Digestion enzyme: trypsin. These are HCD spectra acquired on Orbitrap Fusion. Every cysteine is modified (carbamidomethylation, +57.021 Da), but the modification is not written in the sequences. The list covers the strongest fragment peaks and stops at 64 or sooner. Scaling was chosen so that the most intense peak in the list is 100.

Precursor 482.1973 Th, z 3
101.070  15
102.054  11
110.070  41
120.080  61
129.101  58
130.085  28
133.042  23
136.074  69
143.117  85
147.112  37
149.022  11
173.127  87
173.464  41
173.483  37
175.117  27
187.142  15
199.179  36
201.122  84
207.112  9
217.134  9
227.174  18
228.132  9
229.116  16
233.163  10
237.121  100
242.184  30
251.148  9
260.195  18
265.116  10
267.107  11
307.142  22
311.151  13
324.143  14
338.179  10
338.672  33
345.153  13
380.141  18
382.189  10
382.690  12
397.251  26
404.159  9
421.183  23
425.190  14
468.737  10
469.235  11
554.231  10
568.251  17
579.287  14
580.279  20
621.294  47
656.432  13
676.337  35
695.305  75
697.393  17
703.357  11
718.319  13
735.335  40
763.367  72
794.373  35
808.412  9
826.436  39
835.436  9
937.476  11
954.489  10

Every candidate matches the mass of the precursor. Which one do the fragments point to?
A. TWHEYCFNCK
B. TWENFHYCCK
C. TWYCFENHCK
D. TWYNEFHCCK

It is A, TWHEYCFNCK.

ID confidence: high
Ion assignments: {"imm(Y)": 136.07, "imm(F)": 120.08, "y1-H2O": 129.10, "imm(H)": 110.07, "y1": 147.11, "y1-NH3": 130.09, "y3": 421.18, "imm(C(cam))": 133.04, "y2": 307.14, "y4": 568.25, "b3": 425.19, "imm(E)": 102.05, "b4": 554.23, "y3-NH3": 404.16}
Another precursor seems to contribute: TYDLQESNVHLK [z=3] - y2 260.20, b2 265.12, b3 380.14, y3 397.25, y6 697.39, y7 826.44, y8 954.49